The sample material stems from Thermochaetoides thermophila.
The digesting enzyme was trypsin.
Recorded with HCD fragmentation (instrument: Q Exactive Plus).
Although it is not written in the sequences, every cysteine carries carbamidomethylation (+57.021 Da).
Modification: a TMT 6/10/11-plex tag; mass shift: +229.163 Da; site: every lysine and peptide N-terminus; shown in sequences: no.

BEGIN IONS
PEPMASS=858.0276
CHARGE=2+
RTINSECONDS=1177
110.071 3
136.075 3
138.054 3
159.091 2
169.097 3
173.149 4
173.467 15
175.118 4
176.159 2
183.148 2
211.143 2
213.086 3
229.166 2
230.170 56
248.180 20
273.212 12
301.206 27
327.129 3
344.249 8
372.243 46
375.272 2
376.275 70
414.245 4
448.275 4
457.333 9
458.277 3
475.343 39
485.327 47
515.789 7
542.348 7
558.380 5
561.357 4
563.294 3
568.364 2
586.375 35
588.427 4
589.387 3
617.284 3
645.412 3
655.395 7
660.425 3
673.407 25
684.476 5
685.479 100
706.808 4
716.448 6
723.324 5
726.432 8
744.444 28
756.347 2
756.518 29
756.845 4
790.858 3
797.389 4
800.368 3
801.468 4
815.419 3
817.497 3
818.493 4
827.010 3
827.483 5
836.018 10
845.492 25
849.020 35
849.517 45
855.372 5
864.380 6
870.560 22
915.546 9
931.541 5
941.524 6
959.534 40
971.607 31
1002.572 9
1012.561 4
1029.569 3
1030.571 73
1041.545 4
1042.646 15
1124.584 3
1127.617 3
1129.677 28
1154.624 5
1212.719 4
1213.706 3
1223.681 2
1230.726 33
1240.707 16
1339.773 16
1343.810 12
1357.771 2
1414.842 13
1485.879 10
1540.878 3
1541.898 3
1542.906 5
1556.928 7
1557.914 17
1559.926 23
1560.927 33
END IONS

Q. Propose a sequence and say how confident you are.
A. {"AALTSATNAPIVK": "high, 99%"}

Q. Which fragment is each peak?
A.
int(AP) 169.097
int(PI-28) 183.148
int(PI) 211.143
whole tag 230.170
a1 273.212
b1 301.206
a2 344.249
b2 372.243
y1 376.275
a3 457.333
y2 475.343
b3 485.327
a4 558.380
b4-18 568.364
b4 586.375
y3 588.427
a5 645.412
b5-18 655.395
b5 673.407
y4 685.479
a6 716.448
b6-18 726.432
b6 744.444
y5 756.518
a7 817.497
b7-18 827.483
b7 845.492
precursor-18^2+ 849.020
precursor-17^2+ 849.517
y6 870.560
a8 931.541
b8-18 941.524
b8 959.534
y7 971.607
a9 1002.572
b9-18 1012.561
b9 1030.571
y8 1042.646
b10 1127.617
y9 1129.677
y10-18 1212.719
y10-17 1213.706
b11-17 1223.681
y10 1230.726
b11 1240.707
b12 1339.773
y11 1343.810
y12 1414.842

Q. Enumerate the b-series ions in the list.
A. b1, b2, b3, b4, b5, b6, b7, b8, b9, b10, b11 and b12.

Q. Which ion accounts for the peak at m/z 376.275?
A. The peak at m/z 376.275 belongs to y1, i.e. the last residue (K), charge 1+.

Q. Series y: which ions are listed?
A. y1, y2, y3, y4, y5, y6, y7, y8, y9, y10, y11 and y12.

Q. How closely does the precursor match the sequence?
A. The calculated m/z comes out at 858.0270, for an error of +0.7 ppm.